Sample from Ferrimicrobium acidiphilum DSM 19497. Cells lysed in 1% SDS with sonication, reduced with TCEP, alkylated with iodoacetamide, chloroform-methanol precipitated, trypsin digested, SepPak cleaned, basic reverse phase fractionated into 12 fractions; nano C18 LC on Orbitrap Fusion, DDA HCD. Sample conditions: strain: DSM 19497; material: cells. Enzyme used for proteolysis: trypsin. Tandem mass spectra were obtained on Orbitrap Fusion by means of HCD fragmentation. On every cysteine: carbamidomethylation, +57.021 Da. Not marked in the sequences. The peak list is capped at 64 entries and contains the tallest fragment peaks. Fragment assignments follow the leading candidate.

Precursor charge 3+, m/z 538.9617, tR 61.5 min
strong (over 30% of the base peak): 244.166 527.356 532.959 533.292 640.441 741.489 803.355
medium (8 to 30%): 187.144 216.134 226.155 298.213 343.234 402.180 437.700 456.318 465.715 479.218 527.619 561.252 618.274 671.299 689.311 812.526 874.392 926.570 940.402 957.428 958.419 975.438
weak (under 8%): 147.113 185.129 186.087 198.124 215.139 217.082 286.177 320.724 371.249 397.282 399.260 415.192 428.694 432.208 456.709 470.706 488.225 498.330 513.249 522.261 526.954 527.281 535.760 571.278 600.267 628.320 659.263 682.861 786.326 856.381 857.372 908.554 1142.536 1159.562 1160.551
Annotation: 147.113 is y1, 185.129 is internal LA, 186.087 is internal AN, 187.144 is internal TL-28, 198.124 is b2-18, 215.139 is internal TL, 216.134 is b2, 217.082 is internal SE, 226.155 is y2-18, 244.166 is y2, 286.177 is internal ATL, 298.213 is internal LAL, 320.724 is y6^2+, 343.234 is y3, 371.249 is y7^2+, 397.282 is internal LALV, 399.260 is internal TLAL, 402.180 is b8^2+, 428.694 is b9-18^2+, 432.208 is b4, 437.700 is b9^2+, 456.318 is y4, 479.218 is b10-18^2+, 488.225 is b10^2+, 527.356 is y5, 532.959 is precursor-18^3+, 533.292 is precursor-17^3+, 535.760 is b11-18^2+, 561.252 is b5, 571.278 is b12-18^2+, 600.267 is b6-18, 618.274 is b6, 640.441 is y6, 671.299 is b7-18, 689.311 is b7, 741.489 is y7, 786.326 is b8-17, 803.355 is b8, 812.526 is y8, 856.381 is b9-18, 857.372 is b9-17, 874.392 is b9, 908.554 is y9-18, 926.570 is y9, 957.428 is b10-18, 958.419 is b10-17, 975.438 is b10, 1142.536 is b12-17, 1159.562 is b12
First choice: SKSEEGANATLALVPK
P(correct): 0.99
Alternative assignments: n/a
Mods: none; Molecular formula: C69H119N19O25; Monoisotopic mass: 1613.8625 Da; Explained intensity: 90%; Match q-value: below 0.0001; From protein: Uncharacterized protein (FEAC_00890, A0A0D8FYY8); Location: 111-126; Measured neutral mass: 1613.863 Da; Order not shown by the fragments: S1-K2, S3-E4